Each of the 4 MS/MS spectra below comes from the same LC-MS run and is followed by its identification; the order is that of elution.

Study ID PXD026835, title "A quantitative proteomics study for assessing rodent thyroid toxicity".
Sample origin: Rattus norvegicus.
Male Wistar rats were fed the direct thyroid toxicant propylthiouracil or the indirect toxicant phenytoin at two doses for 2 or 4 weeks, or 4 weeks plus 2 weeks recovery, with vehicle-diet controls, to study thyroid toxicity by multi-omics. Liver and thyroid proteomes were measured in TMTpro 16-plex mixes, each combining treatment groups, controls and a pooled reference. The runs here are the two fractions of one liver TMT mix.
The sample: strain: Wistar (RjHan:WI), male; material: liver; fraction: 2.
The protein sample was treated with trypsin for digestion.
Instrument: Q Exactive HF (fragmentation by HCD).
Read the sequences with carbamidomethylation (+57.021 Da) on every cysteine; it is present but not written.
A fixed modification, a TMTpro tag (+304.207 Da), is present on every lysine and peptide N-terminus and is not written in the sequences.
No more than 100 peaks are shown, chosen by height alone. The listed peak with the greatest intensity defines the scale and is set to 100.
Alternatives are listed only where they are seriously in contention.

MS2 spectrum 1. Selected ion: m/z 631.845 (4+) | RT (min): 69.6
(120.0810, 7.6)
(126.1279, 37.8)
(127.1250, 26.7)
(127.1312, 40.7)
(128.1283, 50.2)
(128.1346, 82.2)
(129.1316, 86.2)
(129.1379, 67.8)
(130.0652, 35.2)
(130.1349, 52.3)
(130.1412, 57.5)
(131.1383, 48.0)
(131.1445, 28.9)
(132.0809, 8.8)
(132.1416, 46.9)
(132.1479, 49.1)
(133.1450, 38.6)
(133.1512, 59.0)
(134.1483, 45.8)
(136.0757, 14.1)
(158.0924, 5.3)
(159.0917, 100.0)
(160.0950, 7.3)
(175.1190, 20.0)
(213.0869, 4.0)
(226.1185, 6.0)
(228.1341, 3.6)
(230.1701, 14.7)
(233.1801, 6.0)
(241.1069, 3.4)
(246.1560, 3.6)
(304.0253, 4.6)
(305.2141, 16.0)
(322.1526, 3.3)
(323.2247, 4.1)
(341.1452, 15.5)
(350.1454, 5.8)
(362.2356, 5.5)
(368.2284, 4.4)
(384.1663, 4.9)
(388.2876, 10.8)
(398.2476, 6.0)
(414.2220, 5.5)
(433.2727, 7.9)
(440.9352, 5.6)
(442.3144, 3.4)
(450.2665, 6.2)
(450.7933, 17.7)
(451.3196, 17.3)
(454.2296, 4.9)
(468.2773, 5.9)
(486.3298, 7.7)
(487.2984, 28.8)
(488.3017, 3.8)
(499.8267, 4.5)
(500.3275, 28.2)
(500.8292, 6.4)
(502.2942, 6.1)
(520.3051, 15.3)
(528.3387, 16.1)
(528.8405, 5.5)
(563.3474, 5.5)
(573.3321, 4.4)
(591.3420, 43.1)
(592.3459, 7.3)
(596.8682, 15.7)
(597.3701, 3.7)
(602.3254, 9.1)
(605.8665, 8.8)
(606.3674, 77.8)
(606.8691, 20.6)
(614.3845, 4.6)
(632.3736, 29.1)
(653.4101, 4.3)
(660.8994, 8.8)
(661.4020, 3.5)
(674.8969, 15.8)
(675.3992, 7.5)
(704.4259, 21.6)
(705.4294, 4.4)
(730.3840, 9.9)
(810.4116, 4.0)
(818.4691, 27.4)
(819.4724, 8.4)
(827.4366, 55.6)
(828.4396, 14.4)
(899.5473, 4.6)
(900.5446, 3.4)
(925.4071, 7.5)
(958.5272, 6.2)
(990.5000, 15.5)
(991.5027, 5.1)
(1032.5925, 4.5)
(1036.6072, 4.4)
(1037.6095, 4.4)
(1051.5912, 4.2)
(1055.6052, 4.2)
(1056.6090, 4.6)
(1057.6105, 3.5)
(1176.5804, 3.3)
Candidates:
  YKVPDHWYPQDLQAR, 99%
Backbone bonds with an ion: 12 of 14 | Protein match: Glutathione S-transferase theta-1 (Gstt1, Q01579) | Species: Rattus norvegicus
Identified fragments: 126.1279 = reporter ion, 127.1250 = reporter ion, 127.1312 = reporter ion, 128.1283 = reporter ion, 128.1346 = reporter ion, 129.1316 = reporter ion, 129.1379 = reporter ion, 130.1349 = reporter ion, 130.1412 = reporter ion, 131.1383 = reporter ion, 131.1445 = reporter ion, 132.1416 = reporter ion, 132.1479 = reporter ion, 133.1450 = reporter ion, 133.1512 = reporter ion, 134.1483 = reporter ion, 136.0757 = imm. Y, 158.0924 = y1-NH3, 159.0917 = imm. W, 160.0950 = imm. W iso1, 175.1190 = y1, 213.0869 = internal PD, 226.1185 = internal PQ, 246.1560 = y2, 305.2141 = whole tag, 341.1452 = internal PQD, 350.1454 = internal PDH, 414.2220 = y7 2+, 450.2665 = b6 3+, 450.7933 = b2 2+, 454.2296 = internal PQDL, 468.2773 = b1, 487.2984 = y4, 488.3017 = y4 iso1, 500.3275 = b3 2+, 500.8292 = b3 2+ iso1, 602.3254 = y5, 606.3674 = b5 2+, 606.8691 = b5 2+ iso1, 674.8969 = b6 2+, 675.3992 = b6 2+ iso1, 730.3840 = y6, 810.4116 = y7-NH3, 827.4366 = y7, 828.4396 = y7 iso1, 990.5000 = y8, 991.5027 = y8 iso1, 1176.5804 = y9

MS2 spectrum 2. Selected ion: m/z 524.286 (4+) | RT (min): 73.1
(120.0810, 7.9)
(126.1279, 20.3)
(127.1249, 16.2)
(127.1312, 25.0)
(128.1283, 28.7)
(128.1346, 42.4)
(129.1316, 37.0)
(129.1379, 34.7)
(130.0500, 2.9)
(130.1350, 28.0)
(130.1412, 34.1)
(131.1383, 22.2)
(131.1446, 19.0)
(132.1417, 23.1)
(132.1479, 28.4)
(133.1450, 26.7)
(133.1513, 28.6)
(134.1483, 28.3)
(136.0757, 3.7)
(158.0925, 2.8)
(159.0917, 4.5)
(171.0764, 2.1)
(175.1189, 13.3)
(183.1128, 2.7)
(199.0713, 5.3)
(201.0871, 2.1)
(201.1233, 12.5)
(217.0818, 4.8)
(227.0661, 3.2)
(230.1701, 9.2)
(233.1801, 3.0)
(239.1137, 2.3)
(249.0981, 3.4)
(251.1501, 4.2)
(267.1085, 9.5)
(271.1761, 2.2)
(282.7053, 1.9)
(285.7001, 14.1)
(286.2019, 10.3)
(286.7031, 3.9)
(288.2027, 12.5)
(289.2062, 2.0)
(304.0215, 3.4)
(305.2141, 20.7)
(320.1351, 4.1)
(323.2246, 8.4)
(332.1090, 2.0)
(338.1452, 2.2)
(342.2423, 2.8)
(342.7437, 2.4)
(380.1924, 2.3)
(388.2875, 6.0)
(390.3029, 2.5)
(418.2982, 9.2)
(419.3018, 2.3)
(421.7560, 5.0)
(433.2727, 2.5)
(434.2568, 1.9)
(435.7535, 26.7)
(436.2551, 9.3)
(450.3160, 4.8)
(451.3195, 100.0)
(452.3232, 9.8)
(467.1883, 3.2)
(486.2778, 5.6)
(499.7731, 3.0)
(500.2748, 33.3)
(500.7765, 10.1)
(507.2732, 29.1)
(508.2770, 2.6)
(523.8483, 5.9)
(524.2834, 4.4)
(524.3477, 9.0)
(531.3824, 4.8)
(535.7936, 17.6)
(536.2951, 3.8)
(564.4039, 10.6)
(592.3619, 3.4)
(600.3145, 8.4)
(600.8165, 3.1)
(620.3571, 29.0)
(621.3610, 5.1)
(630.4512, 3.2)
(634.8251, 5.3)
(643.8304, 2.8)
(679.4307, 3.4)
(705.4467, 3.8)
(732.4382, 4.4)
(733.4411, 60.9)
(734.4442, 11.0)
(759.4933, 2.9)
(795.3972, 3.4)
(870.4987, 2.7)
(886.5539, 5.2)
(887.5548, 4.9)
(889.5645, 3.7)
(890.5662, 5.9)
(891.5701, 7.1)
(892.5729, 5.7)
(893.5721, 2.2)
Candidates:
  SDILHEAESEDLK, 99%
Backbone bonds with an ion: 11 of 12 | Protein match: Enoyl-CoA hydratase domain-containing protein 3, mitochondrial (Echdc3, Q3MIE0) | Species: Rattus norvegicus
Identified fragments: 126.1279 = reporter ion, 127.1249 = reporter ion, 127.1312 = reporter ion, 128.1283 = reporter ion, 128.1346 = reporter ion, 129.1316 = reporter ion, 129.1379 = reporter ion, 130.1350 = reporter ion, 130.1412 = reporter ion, 131.1383 = reporter ion, 131.1446 = reporter ion, 132.1417 = reporter ion, 132.1479 = reporter ion, 133.1450 = reporter ion, 133.1513 = reporter ion, 134.1483 = reporter ion, 199.0713 = internal ES-H2O, 201.0871 = internal EA, 217.0818 = internal ES, 239.1137 = internal HE-CO, 249.0981 = internal HE-H2O, 251.1501 = internal LH, 267.1085 = internal HE, 282.7053 = y2 2+, 305.2141 = whole tag, 320.1351 = internal HEA-H2O, 332.1090 = internal SED, 338.1452 = internal HEA, 380.1924 = internal LHE, 435.7535 = b5 2+, 436.2551 = b5 2+ iso1, 451.3195 = y1, 452.3232 = y1 iso1, 467.1883 = internal HEAE, 500.2748 = b6 2+, 500.7765 = b6 2+ iso1, 507.2732 = b2, 508.2770 = b2 iso1, 524.2834 = precursor 4+, 535.7936 = b7 2+, 536.2951 = b7 2+ iso1, 564.4039 = y2, 592.3619 = a3, 600.3145 = b8 2+, 600.8165 = b8 2+ iso1, 620.3571 = b3, 621.3610 = b3 iso1, 634.8251 = b9-H2O 2+, 643.8304 = b9 2+, 679.4307 = y3, 705.4467 = a4, 733.4411 = b4, 734.4442 = b4 iso1, 870.4987 = b5

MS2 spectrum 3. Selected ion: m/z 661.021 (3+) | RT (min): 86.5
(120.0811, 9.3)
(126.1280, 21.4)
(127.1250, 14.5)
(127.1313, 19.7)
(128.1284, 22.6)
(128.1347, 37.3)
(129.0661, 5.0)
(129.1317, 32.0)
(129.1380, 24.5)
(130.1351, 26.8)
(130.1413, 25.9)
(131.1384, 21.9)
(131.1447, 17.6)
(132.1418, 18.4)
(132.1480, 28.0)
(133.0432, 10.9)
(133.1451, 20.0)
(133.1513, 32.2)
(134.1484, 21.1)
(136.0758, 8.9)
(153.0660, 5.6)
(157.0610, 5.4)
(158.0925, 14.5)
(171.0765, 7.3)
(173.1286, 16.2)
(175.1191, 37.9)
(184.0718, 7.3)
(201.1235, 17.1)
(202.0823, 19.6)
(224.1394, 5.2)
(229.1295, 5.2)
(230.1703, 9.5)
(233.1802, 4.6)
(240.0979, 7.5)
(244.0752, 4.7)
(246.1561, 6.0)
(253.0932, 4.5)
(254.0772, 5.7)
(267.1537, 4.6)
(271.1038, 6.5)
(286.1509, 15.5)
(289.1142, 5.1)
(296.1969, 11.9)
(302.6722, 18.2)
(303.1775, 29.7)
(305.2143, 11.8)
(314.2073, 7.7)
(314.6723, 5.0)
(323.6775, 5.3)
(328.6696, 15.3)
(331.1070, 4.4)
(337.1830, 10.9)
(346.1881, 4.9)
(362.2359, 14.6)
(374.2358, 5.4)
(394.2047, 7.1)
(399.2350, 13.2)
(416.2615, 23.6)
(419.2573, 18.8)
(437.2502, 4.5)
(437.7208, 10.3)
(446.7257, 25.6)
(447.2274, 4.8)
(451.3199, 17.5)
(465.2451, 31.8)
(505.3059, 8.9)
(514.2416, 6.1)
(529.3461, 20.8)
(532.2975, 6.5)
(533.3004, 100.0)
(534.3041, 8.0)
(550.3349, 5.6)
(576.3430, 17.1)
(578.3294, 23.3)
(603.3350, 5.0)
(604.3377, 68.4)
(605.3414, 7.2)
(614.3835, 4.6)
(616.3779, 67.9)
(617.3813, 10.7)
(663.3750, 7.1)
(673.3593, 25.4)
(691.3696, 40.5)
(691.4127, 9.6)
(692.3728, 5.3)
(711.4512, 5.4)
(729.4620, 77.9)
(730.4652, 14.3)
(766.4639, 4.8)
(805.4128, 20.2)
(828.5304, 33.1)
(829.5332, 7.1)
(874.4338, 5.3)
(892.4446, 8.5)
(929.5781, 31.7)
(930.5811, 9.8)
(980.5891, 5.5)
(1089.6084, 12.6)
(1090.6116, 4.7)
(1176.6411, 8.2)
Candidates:
  GGNASNSCTVLSLLGAR, 99%
Backbone bonds with an ion: 16 of 16 | Protein match: Ketohexokinase (Khk, Q02974) | Species: Rattus norvegicus
Identified fragments: 126.1280 = reporter ion, 127.1250 = reporter ion, 127.1313 = reporter ion, 128.1284 = reporter ion, 128.1347 = reporter ion, 129.0661 = internal GA, 129.1317 = reporter ion, 129.1380 = reporter ion, 130.1351 = reporter ion, 130.1413 = reporter ion, 131.1384 = reporter ion, 131.1447 = reporter ion, 132.1418 = reporter ion, 132.1480 = reporter ion, 133.0432 = imm. C(cam), 133.1451 = reporter ion, 133.1513 = reporter ion, 134.1484 = reporter ion, 158.0925 = y1-NH3, 173.1286 = internal TV-CO, 175.1191 = y1, 184.0718 = internal SN-H2O, 201.1235 = internal TV, 202.0823 = internal SN, 229.1295 = y2-NH3, 246.1561 = y2, 271.1038 = internal SNS-H2O, 286.1509 = y3-NH3, 289.1142 = internal SNS, 296.1969 = internal TVL-H2O, 303.1775 = y3, 305.2143 = whole tag, 314.2073 = internal TVL, 362.2359 = b1, 399.2350 = y4-NH3, 416.2615 = y4, 419.2573 = b2, 505.3059 = a3, 529.3461 = y5, 533.3004 = b3, 534.3041 = b3 iso1, 576.3430 = a4, 604.3377 = b4, 605.3414 = b4 iso1, 616.3779 = y6, 617.3813 = y6 iso1, 663.3750 = a5, 673.3593 = b5-H2O, 691.3696 = b5, 692.3728 = b5 iso1, 711.4512 = y7-H2O, 729.4620 = y7, 730.4652 = y7 iso1, 805.4128 = b6, 828.5304 = y8, 829.5332 = y8 iso1, 874.4338 = b7-H2O, 892.4446 = b7, 929.5781 = y9, 930.5811 = y9 iso1, 1089.6084 = y10, 1090.6116 = y10 iso1, 1176.6411 = y11

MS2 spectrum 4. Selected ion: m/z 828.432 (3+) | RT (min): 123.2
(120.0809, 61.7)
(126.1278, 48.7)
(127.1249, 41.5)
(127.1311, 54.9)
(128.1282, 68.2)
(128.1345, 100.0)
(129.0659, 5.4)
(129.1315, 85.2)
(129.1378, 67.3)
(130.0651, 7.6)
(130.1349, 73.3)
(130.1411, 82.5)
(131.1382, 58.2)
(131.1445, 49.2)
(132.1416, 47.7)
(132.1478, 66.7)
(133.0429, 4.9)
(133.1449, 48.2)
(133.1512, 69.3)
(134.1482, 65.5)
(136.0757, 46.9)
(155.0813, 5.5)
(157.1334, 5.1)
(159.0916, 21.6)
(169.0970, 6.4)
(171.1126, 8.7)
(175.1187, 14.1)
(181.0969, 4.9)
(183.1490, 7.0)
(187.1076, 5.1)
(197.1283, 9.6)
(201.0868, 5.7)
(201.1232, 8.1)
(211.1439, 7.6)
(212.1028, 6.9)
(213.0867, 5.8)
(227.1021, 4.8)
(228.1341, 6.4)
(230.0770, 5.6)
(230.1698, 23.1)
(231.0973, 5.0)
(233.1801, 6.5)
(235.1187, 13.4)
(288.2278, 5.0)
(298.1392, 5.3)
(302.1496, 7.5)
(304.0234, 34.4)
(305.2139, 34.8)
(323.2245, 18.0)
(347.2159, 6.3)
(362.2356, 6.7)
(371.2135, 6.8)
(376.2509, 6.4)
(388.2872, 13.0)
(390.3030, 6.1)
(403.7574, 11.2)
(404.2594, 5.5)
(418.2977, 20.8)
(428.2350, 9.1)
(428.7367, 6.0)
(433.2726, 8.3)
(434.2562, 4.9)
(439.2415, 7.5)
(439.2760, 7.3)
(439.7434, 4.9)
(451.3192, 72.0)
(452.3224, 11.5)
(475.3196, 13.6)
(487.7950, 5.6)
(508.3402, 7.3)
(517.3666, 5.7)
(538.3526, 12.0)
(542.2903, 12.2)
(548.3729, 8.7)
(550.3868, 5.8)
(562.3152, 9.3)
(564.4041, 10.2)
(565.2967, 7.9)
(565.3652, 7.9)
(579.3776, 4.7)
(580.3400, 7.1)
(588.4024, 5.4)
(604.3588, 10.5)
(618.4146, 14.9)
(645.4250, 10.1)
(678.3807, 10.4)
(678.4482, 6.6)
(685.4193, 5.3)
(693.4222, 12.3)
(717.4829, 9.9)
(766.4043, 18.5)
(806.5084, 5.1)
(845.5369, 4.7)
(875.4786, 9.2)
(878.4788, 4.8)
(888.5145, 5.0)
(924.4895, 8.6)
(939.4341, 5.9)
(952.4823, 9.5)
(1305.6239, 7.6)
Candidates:
  QEFGWIIPTMMGNLLSEGR, 95%
Backbone bonds with an ion: 7 of 18
Identified fragments: 120.0809 = imm. F, 126.1278 = reporter ion, 127.1249 = reporter ion, 127.1311 = reporter ion, 128.1282 = reporter ion, 128.1345 = reporter ion, 129.1315 = reporter ion, 129.1378 = reporter ion, 130.1349 = reporter ion, 130.1411 = reporter ion, 131.1382 = reporter ion, 131.1445 = reporter ion, 132.1416 = reporter ion, 132.1478 = reporter ion, 133.1449 = reporter ion, 133.1512 = reporter ion, 134.1482 = reporter ion, 159.0916 = imm. W, 175.1187 = y1, 181.0969 = y3 2+, 305.2139 = whole tag, 433.2726 = b1, 562.3152 = b2, 766.4043 = b4, 924.4895 = a5, 952.4823 = b5, 1305.6239 = y12